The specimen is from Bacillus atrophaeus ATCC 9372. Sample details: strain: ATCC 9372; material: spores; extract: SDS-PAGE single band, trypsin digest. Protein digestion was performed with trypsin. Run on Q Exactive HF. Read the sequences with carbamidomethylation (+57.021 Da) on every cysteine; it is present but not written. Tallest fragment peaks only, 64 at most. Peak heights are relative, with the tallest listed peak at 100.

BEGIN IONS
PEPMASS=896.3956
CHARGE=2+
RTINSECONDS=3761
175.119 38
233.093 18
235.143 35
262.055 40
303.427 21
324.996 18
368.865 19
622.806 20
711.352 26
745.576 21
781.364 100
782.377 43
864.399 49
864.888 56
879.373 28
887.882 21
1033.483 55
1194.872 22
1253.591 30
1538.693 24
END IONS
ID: YVEM[+15.9949]GYHNAQFNFR
Estimated probability: 0.90
Chemical formula: C81H110N22O23S
Calculated mass: 1790.7835 Da
Error: -3.8 ppm
Explained intensity: 37%
Backbone bonds with an ion: 4 of 13
Protein: CotJC protein (BATR1942_10415, A0ABM5LYM1)
Species: Bacillus atrophaeus
Fragment assignments: 175.119 y_1 | 235.143 a_2 | 711.352 y_5 | 864.399 p-CH4SO²⁺ | 887.882 p-NH3²⁺ | 1033.483 y_8 | 1253.591 y_10